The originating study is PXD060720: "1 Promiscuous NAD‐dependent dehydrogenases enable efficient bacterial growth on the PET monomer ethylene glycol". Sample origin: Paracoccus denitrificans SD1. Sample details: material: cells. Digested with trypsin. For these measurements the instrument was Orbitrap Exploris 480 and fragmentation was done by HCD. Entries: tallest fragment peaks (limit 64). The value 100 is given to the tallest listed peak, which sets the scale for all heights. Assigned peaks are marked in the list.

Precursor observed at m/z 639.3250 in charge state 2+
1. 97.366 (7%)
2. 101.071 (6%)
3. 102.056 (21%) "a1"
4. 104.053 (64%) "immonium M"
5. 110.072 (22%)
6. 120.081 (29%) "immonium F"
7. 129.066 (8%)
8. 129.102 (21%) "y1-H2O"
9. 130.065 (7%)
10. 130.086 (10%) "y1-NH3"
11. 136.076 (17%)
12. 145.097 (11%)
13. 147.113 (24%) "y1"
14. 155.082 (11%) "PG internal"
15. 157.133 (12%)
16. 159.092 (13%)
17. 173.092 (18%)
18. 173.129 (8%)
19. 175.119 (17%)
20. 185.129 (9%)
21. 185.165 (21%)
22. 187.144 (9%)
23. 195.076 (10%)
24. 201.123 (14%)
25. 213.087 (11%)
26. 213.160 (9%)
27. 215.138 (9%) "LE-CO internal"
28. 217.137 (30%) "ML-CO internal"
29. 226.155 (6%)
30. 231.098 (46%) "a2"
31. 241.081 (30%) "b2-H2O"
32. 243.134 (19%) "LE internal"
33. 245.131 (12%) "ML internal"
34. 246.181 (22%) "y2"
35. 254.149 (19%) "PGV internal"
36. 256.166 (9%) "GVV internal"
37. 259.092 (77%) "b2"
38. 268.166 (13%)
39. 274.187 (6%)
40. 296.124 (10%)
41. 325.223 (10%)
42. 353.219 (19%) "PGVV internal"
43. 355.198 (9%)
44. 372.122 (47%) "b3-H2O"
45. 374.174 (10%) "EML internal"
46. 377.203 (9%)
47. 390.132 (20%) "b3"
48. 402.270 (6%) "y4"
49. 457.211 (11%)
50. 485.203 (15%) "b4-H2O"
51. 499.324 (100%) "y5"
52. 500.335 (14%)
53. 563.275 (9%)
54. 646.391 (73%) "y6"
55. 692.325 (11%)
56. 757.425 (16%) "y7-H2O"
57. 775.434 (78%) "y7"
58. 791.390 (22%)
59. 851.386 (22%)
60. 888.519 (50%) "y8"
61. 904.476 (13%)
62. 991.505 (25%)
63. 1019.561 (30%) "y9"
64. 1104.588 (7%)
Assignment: EEMLEFPGVVK
ID confidence: confident, 99%
Error: -1.5 ppm
Bond coverage: 8 of 10
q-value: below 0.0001
Source protein: Translation initiation factor IF-1 (infA, A1B2Z3)
Location: 4-14
Organism: Paracoccus denitrificans
Measured neutral mass: 1276.635 Da
Stretches of unproven order: G8-V9
Another precursor seems to contribute: ATLSLVEWTEK (2+, m/z 638.85): b2 = 173.092; y3 = 377.203; y5 = 692.325; y6 = 791.390; y7 = 904.476; y8 = 991.505; y9 = 1104.588